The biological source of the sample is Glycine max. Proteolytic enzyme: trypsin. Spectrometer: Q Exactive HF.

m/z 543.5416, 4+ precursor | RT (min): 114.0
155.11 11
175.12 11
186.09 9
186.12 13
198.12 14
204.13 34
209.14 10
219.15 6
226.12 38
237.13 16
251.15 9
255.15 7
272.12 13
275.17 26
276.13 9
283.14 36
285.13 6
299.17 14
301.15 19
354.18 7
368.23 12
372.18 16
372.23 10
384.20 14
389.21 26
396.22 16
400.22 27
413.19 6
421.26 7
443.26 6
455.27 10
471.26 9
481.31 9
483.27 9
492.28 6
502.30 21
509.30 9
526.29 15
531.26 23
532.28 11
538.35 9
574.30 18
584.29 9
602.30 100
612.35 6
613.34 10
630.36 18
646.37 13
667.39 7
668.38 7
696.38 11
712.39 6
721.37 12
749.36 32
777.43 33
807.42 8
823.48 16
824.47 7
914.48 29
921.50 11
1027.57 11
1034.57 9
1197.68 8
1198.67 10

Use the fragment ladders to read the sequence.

The precursor ion at m/z 543.5416 carries charge 4+, so its neutral mass is 2170.137 Da.

Reading from the C-terminal end, the y series starts at water plus a proton (19.018):
y2 204.13: +185.11 = maybe G + K; order not shown
y3 275.17: +71.04 = A
y4 389.21: +114.04 = N
y5 502.30: +113.09 = L/I
y6 630.36: +128.06 = Q
y7 777.43: +147.07 = F
y8 914.48: +137.05 = H
y9 1027.57: +113.09 = L/I
y11 1197.68: +170.11 = maybe A + V, or G + L/I; order not shown
The whole peptide (MH+) lies 973.46 above the last y ion, matching an unread stretch

Reading the b ions from the N-terminus, with a proton (1.007) as the start:
b2 186.12: +185.11 = maybe G + K; order not shown
b3 301.15: +115.03 = D
b4 400.22: +99.07 = V
b5 531.26: +131.04 = M
b6 602.30: +71.04 = A
b7 749.36: +147.06 = F

b 749.36 plus y 1197.68 differs from the neutral mass plus two protons by 225.11 = maybe P + Q; order not shown

From these steps alone: <gap 185.11>DVMAF<gap 225.11><gap 170.11>LHFQLNA<gap 185.11>. Leu and Ile weigh the same, so both are written L.

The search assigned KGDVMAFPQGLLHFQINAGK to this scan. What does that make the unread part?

KG weighs 185.116, for the gap of 185.11.
PQ weighs 225.111, for the gap of 225.11.
GL weighs 170.106, for the gap of 170.11.
GK weighs 185.116, for the gap of 185.11.
Total: 2170.136 Da calculated, 2170.137 Da from the precursor.

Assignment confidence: 0.99
What each peak is: 204.13: y2; 275.17: y3; 389.21: y4; 502.30: y5; 630.36: y6; 777.43: y7; 914.48: y8; 1027.57: y9; 1197.68: y11; 186.12: b2; 301.15: b3; 400.22: b4; 531.26: b5; 602.30: b6; 749.36: b7; 372.18: y4-NH3; 283.14: b3-H2O; 584.29: b6-H2O; 574.30: a6; 721.37: a7; 186.09: int. QG; 198.12: int. PQ-CO; 226.12: int. PQ; 251.15: int. LH; 272.12: int. GDV; 276.13: int. FQ; 285.13: int. HF; 299.17: int. QGL; 396.22: int. PQGL; 413.19: int. HFQ; 421.26: int. GLLH; 509.30: int. PQGLL; 646.37: int. PQGLLH; 1198.67: y11 isotope